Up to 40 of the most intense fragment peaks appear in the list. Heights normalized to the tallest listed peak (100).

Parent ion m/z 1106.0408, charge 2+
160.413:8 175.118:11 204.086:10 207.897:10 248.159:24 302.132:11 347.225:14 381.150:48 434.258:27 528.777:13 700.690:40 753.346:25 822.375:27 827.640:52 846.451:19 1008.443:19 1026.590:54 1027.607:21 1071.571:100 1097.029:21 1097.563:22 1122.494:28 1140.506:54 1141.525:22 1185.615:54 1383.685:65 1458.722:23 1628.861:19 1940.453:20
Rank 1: ENHTTGLSWNPQGGNALSVTK [probable]
Precursor mass error: -2.1 ppm | Explained intensity: 56% | Bond coverage: 8 of 20 | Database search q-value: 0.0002 | Protein: CAP1_2 (MEDL_35363, A0A8S3SJS5) | Residues: 881-901 | Species: Mytilus edulis | Precursor neutral mass: 2210.067 Da
Assigned peaks: 1071.571 (y(11)+); 1185.615 (y(12)+); 1140.506 (b(10)+); 381.150 (b(3)+); 1122.494 (b(10)-H2O+); 822.375 (b(8)-H2O+); 434.258 (y(4)+); 753.346 (b(7)+); 248.159 (y(2)+); 1458.722 (y(14)+); 1097.029 (p-H2O++); 1008.443 (b(9)-H2O+); 846.451 (y(9)+); 347.225 (y(3)+)

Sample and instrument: Derived from Mytilus edulis. The protease here was trypsin. Acquisition instrument: Q Exactive.